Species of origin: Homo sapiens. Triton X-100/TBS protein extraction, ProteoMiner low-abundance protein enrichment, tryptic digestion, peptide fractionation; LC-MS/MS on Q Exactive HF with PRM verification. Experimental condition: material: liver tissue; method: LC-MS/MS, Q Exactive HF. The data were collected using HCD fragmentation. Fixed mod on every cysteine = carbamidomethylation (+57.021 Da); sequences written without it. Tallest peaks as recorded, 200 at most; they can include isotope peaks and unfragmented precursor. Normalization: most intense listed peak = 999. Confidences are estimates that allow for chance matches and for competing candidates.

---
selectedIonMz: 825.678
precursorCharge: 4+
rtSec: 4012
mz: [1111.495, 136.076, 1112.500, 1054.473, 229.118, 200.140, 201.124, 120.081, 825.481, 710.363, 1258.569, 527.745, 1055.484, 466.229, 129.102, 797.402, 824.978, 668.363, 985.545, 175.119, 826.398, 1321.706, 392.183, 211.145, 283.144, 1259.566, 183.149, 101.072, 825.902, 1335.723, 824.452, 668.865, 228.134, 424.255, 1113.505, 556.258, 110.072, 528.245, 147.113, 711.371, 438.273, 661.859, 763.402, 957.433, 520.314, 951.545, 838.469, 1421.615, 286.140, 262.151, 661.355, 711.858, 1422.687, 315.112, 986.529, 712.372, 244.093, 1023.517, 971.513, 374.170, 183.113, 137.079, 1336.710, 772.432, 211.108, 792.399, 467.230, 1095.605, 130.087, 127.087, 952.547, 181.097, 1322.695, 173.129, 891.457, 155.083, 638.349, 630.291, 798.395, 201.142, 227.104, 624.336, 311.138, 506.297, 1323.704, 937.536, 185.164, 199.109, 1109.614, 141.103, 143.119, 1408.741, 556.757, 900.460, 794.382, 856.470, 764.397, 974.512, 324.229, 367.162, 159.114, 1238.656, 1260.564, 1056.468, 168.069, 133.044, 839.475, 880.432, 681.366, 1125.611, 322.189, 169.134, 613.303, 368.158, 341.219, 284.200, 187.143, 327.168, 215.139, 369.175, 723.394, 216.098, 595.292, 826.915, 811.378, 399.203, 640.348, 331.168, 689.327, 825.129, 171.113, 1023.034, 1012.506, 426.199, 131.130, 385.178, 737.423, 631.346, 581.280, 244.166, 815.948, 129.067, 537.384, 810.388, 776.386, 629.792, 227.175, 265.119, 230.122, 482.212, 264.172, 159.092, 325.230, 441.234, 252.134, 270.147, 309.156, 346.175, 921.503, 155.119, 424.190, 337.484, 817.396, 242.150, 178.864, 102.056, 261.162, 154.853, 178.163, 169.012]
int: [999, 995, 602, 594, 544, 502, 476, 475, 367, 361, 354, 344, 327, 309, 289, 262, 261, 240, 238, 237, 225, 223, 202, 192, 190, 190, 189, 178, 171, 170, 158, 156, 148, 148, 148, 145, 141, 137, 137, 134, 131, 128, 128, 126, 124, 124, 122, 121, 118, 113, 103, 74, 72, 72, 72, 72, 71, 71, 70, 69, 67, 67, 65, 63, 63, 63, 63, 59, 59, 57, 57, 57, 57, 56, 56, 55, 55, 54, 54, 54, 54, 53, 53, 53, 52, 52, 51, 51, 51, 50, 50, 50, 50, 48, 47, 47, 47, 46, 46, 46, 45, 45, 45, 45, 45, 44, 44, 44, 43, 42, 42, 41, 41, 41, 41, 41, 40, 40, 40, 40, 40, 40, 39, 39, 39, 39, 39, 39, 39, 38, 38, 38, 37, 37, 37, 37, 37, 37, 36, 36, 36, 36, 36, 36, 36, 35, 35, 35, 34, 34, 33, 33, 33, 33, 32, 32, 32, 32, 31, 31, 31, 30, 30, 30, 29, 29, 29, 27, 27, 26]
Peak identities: y1 +R = 175.119, y2 +F = 322.189, y4 +YQ = 613.303, y5 +P = 710.363, y6 +S = 797.402, y6^2 = 399.203, y7 +C = 957.433, y8 +P = 1054.473, y8^2 = 527.745, y9 +G = 1111.495, y9^2 = 556.258, y10 +F = 1258.569, y10^2 = 629.792, y11 +Y = 1421.615, b2 +NI = 228.134, b8 = 985.545, b2-NH3 = 211.108, b11-H2O = 1335.723, b11-NH3 = 1336.710, b11-H2O^2 = 668.363, a2 = 200.140, int(GP-CO) = 127.087, int(GP) = 155.083, int(IP-CO) = 183.149, int(LT-CO) = 187.143, int(EV-CO) = 201.124, int(IP) = 211.145, int(LT) = 215.139, int(EV) = 229.118, int(LF) = 261.162, int(YF-CO) = 283.144, int(YF) = 311.138, int(GPC) = 315.112, int(EVY-H2O) = 374.170, int(EVY) = 392.183, int(VYFG) = 467.230, imm(Q) = 101.072, imm(E) = 102.056, imm(F) = 120.081, imm(C(cam)) = 133.044, imm(Y) = 136.076, imm(W) = 159.092, imm(Y) M+1 = 137.079, a2 M+1 = 201.142, int(EV) M+1 = 230.122, y8^2 M+1 = 528.245, y9^2 M+1 = 556.757, b11-H2O^2 M+1 = 668.865, y5 M+1 = 711.371, y5 M+2 = 712.372, y8 M+1 = 1055.484, y9 M+1 = 1112.500, y9 M+2 = 1113.505, y10 M+1 = 1259.566, y10 M+2 = 1260.564
Interpretation: NIPWLFLTDPRLALEVYFGPCSPYQFR - 90%
Modifications: only the fixed ones | Matched intensity: 59% | Organism: Homo sapiens | Measured neutral mass: 3298.683 Da | Order taken from the database: N1-I2, P3-T8, D9-V16, Y24-Q25